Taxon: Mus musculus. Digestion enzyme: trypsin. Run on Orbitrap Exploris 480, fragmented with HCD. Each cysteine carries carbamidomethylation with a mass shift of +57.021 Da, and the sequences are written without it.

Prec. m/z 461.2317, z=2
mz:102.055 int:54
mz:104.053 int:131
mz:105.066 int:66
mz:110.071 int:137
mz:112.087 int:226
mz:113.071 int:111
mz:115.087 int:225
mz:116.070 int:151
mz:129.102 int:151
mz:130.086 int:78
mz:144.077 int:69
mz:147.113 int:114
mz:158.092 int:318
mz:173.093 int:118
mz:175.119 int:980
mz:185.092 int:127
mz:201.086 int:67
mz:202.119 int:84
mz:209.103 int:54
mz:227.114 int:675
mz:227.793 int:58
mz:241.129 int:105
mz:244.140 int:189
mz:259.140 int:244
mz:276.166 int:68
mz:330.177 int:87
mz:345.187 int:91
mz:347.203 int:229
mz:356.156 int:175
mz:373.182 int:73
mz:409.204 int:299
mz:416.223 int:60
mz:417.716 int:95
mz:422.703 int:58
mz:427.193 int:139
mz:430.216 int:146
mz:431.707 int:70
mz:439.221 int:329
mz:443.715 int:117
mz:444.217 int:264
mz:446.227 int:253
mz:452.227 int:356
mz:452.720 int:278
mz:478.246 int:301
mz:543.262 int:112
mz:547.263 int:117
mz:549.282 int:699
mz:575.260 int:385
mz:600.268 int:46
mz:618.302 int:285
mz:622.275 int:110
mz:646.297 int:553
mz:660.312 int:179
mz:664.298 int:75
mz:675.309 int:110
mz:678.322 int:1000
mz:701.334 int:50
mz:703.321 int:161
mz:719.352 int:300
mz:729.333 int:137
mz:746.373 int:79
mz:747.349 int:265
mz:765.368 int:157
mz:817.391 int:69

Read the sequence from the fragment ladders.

The neutral mass of the precursor (m/z 461.2317, 2+) is 920.449 Da.

From a start of water plus a proton (19.018), the y ions read from the C-terminal end:
y1 175.119: +156.101 = R
y2 276.166: +101.047 = T
y3 347.203: +71.037 = A
y4 478.246: +131.043 = M
y5 549.282: +71.036 = A
y6 678.322: +129.040 = E
Taking the last y ion from MH+ leaves 243.13 = tentatively D + K, or R + S, order unknown

Beginning at a proton (1.007), read the b ions from the N-terminus:
b2 244.140: +243.133 = tentatively D + K, or R + S, order unknown
b3 373.182: +129.042 = E
b4 444.217: +71.035 = A
b5 575.260: +131.043 = M
b6 646.297: +71.037 = A
b7 747.349: +101.052 = T
From the last b ion to the whole peptide (MH+ - H2O): 156.10 = R

Result: {243.133}EAMATR, incomplete where a mass is shown.

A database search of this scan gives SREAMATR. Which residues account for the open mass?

SR weighs 243.133, for the gap of 243.133.
Whole peptide: calculated 920.450 Da, measured 920.449.

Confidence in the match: confident, 99%
Ion assignments: imm(E) = 102.055 | imm(M) = 104.053 | imm(R-NH3) = 112.087 | y1-NH3+ = 158.092 | AT internal = 173.093 | y1+ = 175.119 | EA internal = 201.086 | b2-NH3+ = 227.114 | b2+ = 244.140 | y2-NH3+ = 259.140 | y2+ = 276.166 | y3-NH3+ = 330.177 | a3+ = 345.187 | y3+ = 347.203 | b3-NH3+ = 356.156 | b3+ = 373.182 | y7-NH3++ = 409.204 | a4+ = 416.223 | y7++ = 417.716 | b4-NH3+ = 427.193 | b4+ = 444.217 | parent-H2O++ = 452.227 | parent-NH3++ = 452.720 | y4+ = 478.246 | a5+ = 547.263 | y5+ = 549.282 | b5+ = 575.260 | a6+ = 618.302 | b6+ = 646.297 | y6-H2O+ = 660.312 | y6+ = 678.322 | a7+ = 719.352 | b7-H2O+ = 729.333 | b7+ = 747.349 | y7-NH3+ = 817.391